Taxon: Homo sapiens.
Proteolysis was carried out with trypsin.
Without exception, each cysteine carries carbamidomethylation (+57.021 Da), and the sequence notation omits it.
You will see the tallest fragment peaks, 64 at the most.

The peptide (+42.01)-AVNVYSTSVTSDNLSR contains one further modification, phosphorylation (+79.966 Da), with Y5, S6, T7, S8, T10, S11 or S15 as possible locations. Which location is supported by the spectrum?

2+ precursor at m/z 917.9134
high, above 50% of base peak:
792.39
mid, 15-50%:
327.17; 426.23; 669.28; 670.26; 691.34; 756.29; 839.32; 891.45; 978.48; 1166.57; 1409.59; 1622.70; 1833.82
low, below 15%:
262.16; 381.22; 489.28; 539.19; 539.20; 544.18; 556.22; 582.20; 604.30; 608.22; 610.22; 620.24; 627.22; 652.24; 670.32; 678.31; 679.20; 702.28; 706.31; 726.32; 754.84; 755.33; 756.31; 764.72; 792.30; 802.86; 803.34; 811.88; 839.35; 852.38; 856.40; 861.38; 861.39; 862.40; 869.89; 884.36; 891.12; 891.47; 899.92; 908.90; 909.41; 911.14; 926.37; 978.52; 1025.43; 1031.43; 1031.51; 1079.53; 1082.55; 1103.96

Y5 carries the modification: (+42.01)-AVNVY(+79.97)STSVTSDNLSR. Agreement with b5 at 669.28 and y11 at 1166.57 is found for Y5 but not for S6. Fits Y5, not T7: b5 at 669.28, b6 at 756.29 and y11 at 1166.57. Y5, not S8, is consistent with b5 at 669.28, b6 at 756.29 and y11 at 1166.57.

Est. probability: 0.99
Assignments: y7 = 792.39; b4 = 426.23; y6 = 691.34; y14 = 1622.70; y11 = 1166.57; y12 = 1409.59; b5 = 669.28; b6 = 756.29; b7-18 = 839.32; b3 = 327.17; y9 = 978.48; y8 = 891.45; y5 = 604.30; y13(2+) = 754.84; b8-18 = 926.37; y10 = 1079.53; y15-18(2+) = 852.38; b9-18 = 1025.43; internal VNVY(+79.97) = 556.22; y4 = 489.28; y14-17(2+) = 803.34; precursor-17(2+) = 909.41; y15(2+) = 861.39; precursor-18(2+) = 908.90; internal NVY(+79.97)S = 544.18; y14-18(2+) = 802.86; b5-17 = 652.24